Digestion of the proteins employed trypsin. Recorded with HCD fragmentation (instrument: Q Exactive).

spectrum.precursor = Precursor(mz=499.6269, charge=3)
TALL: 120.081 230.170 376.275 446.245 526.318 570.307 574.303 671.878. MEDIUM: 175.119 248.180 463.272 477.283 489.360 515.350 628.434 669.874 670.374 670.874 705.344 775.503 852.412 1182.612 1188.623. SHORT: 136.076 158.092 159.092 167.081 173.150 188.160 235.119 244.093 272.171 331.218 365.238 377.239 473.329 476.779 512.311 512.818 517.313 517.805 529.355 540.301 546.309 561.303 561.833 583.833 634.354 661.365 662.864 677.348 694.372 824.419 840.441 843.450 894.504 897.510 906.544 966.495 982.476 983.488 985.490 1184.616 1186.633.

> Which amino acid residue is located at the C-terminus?
Lysine (K)

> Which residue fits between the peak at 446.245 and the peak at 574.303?
Gap of 128.058 observed, consistent with residue mass 128.059 for glutamine (Q).

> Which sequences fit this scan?
#1 [TMT6plex]-TDQMFLRK[TMT6plex]: almost certain, 99%

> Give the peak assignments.
- cleaved tag, 230.17
- y1, 376.28
- b2, 446.25
- b3, 574.30
- imm F, 120.08
- y6^2, 526.32
- b4, 705.34
- y3-17, 628.43
- y2-17, 515.35
- y4-17, 775.50
- b5, 852.41
- a4, 677.35
- b7^2, 561.30
- b1, 331.22
- y6-17^2, 517.81
- a3, 546.31
- internal DQ, 244.09
- y7^2, 583.83
- a5, 824.42
- y5-17, 906.54

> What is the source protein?
Protein phosphatase 1F (PPM1F, P49593), residues 238 to 245.